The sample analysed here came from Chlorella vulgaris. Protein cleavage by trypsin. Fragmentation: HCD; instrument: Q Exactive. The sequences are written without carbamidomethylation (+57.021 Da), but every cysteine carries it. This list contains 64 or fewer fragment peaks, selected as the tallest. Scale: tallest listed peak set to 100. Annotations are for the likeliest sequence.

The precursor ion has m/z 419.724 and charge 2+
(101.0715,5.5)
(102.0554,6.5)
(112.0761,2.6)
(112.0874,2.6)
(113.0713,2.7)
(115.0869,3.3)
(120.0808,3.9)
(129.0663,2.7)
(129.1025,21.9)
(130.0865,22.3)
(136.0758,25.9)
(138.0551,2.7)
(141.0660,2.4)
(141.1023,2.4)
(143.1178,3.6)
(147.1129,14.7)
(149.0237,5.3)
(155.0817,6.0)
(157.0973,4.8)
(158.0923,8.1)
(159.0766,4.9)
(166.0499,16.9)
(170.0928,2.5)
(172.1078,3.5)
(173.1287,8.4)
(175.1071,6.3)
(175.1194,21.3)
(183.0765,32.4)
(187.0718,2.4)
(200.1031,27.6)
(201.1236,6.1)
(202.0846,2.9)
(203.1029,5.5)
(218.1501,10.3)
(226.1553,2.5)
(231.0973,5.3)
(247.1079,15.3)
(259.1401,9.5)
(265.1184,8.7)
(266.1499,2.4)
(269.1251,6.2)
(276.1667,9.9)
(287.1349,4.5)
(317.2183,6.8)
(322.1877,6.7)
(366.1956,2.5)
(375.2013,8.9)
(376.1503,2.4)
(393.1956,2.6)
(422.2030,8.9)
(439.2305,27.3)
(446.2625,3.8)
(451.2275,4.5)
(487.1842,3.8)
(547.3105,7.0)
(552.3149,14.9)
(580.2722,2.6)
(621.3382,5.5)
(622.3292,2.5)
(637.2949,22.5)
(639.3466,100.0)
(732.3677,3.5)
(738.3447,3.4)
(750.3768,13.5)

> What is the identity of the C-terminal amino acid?
Arginine, written R.

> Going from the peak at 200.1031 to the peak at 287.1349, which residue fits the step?
Subtraction gives 87.0318, which matches the residue mass of serine (S) (87.0320).

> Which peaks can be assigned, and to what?
mz,ion
175.12,y1+ +R
276.17,y2+ +T
439.23,y3+ +Y
552.31,y4+ +I
639.35,y5+ +S
200.10,b2+ +AQ
287.13,b3+ +S
158.09,y1-NH3+
422.20,y3-NH3+
621.34,y5-H2O+
750.38,y6-NH3+
375.20,y6-H2O++
183.08,b2-NH3+
269.13,b3-H2O+
172.11,a2+
259.14,a3+
173.13,int SI-CO
201.12,int SI
247.11,int YT-H2O
265.12,int YT
101.07,imm Q
112.09,imm R-NH3
136.08,imm Y

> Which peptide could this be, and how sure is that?
AQSIYTR [high, 99%]